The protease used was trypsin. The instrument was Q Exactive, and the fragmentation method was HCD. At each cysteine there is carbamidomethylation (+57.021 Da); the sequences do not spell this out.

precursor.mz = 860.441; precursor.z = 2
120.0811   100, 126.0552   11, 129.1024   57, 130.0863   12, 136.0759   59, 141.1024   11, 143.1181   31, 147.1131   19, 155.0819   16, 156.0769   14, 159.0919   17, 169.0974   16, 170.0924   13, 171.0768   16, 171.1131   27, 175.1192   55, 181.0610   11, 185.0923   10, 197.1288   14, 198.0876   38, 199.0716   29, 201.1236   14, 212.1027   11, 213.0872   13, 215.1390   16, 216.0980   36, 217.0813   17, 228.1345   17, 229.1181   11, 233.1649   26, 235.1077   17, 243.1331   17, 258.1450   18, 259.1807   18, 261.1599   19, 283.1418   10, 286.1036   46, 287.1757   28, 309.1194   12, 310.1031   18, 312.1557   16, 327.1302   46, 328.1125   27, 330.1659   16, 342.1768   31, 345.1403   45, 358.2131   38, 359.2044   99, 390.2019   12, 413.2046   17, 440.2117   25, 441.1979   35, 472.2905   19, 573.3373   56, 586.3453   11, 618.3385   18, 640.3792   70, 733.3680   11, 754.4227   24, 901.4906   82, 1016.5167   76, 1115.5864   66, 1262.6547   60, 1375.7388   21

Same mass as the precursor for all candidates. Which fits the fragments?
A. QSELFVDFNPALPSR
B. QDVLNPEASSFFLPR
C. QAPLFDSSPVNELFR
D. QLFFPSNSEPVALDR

Final answer: A, QSELFVDFNPALPSR.

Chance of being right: 99%
Peak annotations:
y_1+	175.1192
y_3+	359.2044
y_4+	472.2905
y_6+	640.3792
y_7+	754.4227
y_8+	901.4906
y_9+	1016.5167
y_10+	1115.5864
y_11+	1262.6547
y_12+	1375.7388
b_2+	216.0980
b_3+	345.1403
y_3-NH3+	342.1768
b_2-H2O+	198.0876
b_2-NH3+	199.0716
b_3-H2O+	327.1302
b_3-NH3+	328.1125
b_4-H2O+	440.2117
b_4-NH3+	441.1979
PA-CO internal	141.1024
PA internal	169.0974
PS internal	185.0923
NP internal	212.1027
EL-CO internal	215.1390
SE internal	217.0813
LF-CO internal	233.1649
EL internal	243.1331
LF internal	261.1599
NPA internal	283.1418
SEL-H2O internal	312.1557
SEL internal	330.1659
ELF internal	390.2019
immonium F	120.0811